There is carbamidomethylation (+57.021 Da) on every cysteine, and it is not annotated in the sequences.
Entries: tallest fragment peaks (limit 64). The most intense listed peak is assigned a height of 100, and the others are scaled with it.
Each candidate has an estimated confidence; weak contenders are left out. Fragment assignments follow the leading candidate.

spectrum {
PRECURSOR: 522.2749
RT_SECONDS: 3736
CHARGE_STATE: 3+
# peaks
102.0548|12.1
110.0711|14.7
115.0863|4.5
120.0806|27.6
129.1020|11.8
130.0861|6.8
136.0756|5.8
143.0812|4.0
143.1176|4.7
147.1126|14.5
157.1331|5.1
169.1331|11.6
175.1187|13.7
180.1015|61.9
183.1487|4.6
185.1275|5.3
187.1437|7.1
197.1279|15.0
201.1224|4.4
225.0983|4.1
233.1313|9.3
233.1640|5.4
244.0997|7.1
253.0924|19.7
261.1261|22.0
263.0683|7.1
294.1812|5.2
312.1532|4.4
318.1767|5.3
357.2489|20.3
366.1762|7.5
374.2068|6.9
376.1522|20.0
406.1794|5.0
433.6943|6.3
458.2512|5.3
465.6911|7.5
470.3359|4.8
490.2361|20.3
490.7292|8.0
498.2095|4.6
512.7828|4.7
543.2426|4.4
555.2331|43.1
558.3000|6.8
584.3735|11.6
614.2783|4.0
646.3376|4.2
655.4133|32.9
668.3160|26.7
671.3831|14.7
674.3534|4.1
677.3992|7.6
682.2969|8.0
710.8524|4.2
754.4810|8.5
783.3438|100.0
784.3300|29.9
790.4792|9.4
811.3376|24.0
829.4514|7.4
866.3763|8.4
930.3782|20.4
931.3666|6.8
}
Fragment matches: immonium E at 102.0548; immonium H at 110.0711; y1-H2O at 129.1020; y1-NH3 at 130.0861; y1 at 147.1126; y3 at 357.2489; y4 at 470.3359; y5 at 584.3735; y6 at 655.4133; b6 at 682.2969; y7 at 754.4810; b7 at 811.3376
Possible peptides:
1) VMHQGEEVANLPIK: 0.99
Formula: C68H113N19O21S | Mass error: -3.2 ppm | Share of listed intensity explained: 20% | Bonds covered: 7 of 13 | Precursor neutral mass: 1563.803 Da | Order taken from the database: V1-E6, P12-I13
Apparently also in the isolation window: LM[+15.9949]DIGCYR (2+, m/z 522.24): y1 at 175.1187; b2 at 261.1261; b3 at 376.1522; y3 at 498.2095; y4 at 555.2331; y5 at 668.3160; y6 at 783.3438; y7 at 930.3782

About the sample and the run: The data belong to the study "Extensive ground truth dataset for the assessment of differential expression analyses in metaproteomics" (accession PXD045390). Cleavage enzyme: trypsin. Spectra were acquired by HCD fragmentation; the instrument was Orbitrap Exploris 480.